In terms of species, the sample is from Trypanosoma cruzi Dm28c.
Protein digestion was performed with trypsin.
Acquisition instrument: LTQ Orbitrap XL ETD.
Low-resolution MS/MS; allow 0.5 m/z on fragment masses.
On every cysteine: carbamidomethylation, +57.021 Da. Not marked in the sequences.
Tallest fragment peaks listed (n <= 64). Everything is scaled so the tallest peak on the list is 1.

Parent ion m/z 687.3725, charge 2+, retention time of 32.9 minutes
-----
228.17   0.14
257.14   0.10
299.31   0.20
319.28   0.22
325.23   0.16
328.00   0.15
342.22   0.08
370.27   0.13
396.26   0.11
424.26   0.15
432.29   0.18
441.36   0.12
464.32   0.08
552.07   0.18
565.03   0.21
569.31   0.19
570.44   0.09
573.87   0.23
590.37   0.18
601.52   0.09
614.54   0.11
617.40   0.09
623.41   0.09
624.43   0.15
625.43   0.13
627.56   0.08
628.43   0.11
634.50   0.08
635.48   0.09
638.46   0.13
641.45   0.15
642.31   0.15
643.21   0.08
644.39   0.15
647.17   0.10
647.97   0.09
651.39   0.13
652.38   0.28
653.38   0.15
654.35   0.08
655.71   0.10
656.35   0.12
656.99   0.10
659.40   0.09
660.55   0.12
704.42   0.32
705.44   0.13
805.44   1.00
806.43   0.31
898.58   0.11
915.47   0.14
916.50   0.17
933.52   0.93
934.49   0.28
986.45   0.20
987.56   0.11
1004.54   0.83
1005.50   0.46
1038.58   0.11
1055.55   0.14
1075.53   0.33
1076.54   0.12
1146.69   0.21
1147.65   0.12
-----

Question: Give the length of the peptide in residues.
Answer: Peptide length = 14 residues.

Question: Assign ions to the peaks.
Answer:
319.28  y3 +ATK
432.29  y4 +L
590.37  y6 +SA
704.42  y7 +N
805.44  y8 +T
933.52  y9 +Q
1004.54  y10 +A
1075.53  y11 +A
1146.69  y12 +A
573.87  y12++
228.17  b2 +LN
299.31  b3 +A
370.27  b4 +A
441.36  b5 +A
569.31  b6 +Q
1055.55  b11
915.47  y9-H2O
916.50  y9-NH3
424.26  b5-NH3
652.38  b7-H2O
1038.58  b11-NH3
342.22  a4
570.44  b6 isotope
705.44  y7 isotope
806.43  y8 isotope
934.49  y9 isotope
1005.50  y10 isotope
1076.54  y11 isotope
1147.65  y12 isotope

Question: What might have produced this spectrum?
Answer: LNAAAQTNSALATK
Confidence: 99%

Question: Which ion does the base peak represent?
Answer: The peak at m/z 805.44 is y8: the last 8 residues (TNSALATK), charge 1+.